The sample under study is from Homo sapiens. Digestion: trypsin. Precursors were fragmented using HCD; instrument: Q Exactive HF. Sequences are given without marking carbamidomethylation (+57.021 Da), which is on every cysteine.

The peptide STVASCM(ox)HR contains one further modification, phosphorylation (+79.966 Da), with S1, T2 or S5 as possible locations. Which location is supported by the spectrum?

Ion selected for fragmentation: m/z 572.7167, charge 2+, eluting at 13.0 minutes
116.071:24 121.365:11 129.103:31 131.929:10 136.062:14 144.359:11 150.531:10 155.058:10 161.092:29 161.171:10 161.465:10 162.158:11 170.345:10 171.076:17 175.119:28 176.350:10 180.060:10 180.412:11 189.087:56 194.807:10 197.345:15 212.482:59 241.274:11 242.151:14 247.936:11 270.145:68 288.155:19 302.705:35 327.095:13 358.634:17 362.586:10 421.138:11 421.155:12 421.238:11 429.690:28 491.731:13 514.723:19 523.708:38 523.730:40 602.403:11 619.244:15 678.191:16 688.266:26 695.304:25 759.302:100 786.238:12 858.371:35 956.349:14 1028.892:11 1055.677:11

Take b2 at 189.087, b3 at 288.155 and y7 at 956.349: this evidence fits S5 and not T2. The modification must be on S5, not on S1, to fit b2 at 189.087, b3 at 288.155 and y7 at 956.349. Modified at S5: STVAS(ph)CM(ox)HR.

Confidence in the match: 99%
Labelled peaks: 175.119: y1 | 619.244: y4 | 786.238: y5 | 956.349: y7 | 189.087: b2 | 288.155: b3 | 688.266: y5-H3PO4 | 759.302: y6-H3PO4 | 858.371: y7-H3PO4 | 429.690: y7-H3PO4++ | 171.076: b2-H2O | 270.145: b3-H2O | 161.092: a2 | 523.730: precursor-H3PO4++